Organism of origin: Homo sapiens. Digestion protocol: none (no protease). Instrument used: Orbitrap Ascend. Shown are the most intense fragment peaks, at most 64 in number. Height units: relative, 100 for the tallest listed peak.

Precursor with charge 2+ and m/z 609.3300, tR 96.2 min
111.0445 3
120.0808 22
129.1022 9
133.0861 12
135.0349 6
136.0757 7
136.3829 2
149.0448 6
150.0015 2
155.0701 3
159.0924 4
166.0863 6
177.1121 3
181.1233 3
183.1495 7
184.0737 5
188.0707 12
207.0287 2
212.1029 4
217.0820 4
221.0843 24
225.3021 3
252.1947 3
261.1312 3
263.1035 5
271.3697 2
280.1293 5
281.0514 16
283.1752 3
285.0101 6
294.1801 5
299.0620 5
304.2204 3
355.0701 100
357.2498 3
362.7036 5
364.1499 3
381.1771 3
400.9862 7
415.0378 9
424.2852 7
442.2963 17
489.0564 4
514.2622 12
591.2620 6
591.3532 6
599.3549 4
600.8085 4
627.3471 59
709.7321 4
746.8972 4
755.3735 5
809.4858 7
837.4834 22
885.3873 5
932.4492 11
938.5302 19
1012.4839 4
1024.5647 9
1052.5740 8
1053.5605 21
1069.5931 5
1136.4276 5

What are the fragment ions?
ion	m/z
y1+	166.0863
y2+	280.1293
y3+	381.1771
b4+	514.2622
b5+	627.3471
b6++	362.7036
b7+	837.4834
b8+	938.5302
b9+	1052.5740
y2-NH3+	263.1035
y3-NH3+	364.1499
a5+	599.3549
a7+	809.4858
imm F	120.0808

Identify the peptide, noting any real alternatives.
* REVELPLTNF	0.99

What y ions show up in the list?
y1, y2 and y3.

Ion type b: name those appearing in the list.
b4, b5, b6, b7, b8 and b9.